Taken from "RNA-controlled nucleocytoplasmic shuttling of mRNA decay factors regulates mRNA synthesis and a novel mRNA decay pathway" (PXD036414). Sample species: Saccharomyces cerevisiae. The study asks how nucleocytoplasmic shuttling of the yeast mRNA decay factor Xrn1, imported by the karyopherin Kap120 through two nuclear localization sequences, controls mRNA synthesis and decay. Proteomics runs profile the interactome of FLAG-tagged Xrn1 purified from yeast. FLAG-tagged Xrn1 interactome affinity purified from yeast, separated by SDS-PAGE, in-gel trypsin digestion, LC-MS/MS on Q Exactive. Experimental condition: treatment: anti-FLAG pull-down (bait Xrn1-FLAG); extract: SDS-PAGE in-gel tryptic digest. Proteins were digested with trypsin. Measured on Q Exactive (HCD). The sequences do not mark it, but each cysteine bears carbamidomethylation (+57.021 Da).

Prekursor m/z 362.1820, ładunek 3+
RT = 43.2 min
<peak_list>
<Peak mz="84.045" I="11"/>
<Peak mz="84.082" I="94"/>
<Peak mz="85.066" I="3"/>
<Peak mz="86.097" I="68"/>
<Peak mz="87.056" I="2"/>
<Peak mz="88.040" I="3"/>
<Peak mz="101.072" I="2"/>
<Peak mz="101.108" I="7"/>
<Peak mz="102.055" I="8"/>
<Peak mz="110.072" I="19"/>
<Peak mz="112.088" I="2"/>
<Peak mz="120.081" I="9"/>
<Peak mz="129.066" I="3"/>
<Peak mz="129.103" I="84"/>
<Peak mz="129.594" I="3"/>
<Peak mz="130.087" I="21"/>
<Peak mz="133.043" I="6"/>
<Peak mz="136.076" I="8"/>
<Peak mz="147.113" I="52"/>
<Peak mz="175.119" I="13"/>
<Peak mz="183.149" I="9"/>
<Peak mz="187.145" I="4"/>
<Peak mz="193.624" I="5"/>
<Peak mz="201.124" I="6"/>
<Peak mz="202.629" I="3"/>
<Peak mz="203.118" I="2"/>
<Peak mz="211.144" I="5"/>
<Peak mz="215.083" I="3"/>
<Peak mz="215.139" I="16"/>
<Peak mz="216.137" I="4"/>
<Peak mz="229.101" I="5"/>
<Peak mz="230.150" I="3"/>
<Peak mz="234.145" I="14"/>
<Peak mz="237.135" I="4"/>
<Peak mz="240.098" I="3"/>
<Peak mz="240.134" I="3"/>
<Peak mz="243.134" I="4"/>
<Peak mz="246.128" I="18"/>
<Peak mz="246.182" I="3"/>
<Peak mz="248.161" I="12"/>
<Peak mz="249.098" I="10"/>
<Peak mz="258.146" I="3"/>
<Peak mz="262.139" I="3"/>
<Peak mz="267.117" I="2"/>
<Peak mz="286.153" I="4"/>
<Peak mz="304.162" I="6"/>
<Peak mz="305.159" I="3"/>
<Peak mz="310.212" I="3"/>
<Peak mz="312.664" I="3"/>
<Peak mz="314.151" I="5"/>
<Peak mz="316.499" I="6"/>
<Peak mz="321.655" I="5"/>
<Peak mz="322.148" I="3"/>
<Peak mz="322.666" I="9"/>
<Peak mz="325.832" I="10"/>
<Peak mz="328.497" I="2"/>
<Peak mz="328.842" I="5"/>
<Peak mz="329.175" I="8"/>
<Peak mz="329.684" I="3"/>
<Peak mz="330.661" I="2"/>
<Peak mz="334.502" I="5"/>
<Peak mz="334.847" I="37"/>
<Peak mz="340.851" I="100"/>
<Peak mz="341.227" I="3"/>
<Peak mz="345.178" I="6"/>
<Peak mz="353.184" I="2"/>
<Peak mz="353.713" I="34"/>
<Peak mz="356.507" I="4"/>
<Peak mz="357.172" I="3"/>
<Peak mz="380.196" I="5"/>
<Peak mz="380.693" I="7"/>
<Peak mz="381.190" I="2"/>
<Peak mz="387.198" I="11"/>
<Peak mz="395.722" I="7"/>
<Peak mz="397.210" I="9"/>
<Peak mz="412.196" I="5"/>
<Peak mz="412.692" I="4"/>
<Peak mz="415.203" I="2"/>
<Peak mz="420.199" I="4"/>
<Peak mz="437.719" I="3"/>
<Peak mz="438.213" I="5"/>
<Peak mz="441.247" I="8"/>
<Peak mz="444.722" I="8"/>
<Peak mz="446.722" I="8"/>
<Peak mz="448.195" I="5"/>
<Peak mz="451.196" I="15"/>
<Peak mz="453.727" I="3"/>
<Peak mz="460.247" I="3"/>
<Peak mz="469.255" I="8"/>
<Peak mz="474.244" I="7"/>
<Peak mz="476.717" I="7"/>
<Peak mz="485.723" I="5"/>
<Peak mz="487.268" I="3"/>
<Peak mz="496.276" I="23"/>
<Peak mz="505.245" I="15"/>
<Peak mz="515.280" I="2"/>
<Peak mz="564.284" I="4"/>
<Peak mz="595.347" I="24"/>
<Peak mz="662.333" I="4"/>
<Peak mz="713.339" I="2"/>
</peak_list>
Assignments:
  147.11 y1
  505.25 y4
  321.66 y5(2+)
  713.34 y6
  357.17 y6(2+)
  485.72 y8(2+)
  243.13 b2
  129.10 y1-18
  130.09 y1-17
  230.15 y2-64
  441.25 y4-64
  412.69 y7-17(2+)
  453.73 y8-64(2+)
  476.72 y8-18(2+)
  353.18 b3-18
  215.14 a2
  420.20 int. AHPN
  84.05 imm(E-18)
  84.08 imm(K-17)
  86.10 imm(L/I)
  87.06 imm(N)
  101.07 imm(Q)
  101.11 imm(K)
  102.06 imm(E)
  110.07 imm(H)
Hits: {"LEQAHPNM(+15.99)K at M+1": "80%"}
Measured neutral mass: 1083.524 Da (M+1 peak)